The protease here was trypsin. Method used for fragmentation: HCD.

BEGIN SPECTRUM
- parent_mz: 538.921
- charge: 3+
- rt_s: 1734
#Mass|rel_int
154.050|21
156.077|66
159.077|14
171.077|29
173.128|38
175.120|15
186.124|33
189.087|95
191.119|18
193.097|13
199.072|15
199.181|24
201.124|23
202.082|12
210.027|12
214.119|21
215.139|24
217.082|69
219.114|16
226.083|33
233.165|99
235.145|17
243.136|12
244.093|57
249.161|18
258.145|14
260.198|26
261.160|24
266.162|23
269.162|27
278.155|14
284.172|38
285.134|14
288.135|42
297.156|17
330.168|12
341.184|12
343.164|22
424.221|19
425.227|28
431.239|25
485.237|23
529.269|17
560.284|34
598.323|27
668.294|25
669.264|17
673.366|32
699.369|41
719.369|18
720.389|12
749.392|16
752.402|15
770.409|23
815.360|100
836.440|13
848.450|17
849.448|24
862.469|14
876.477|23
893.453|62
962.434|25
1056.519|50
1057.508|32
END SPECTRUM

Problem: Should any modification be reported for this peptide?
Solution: Nope.

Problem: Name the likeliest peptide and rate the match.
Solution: SEENVYGYLEFHK
Assignment confidence: confident

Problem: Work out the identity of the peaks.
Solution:
- 189.087: a2
- 199.072: b2-H2O
- 217.082: b2
- 266.162: y2-H2O
- 284.172: y2
- 343.164: int ENV
- 431.239: y3
- 560.284: y4
- 673.366: y5
- 836.440: y6
- 893.453: y7
- 1056.519: y8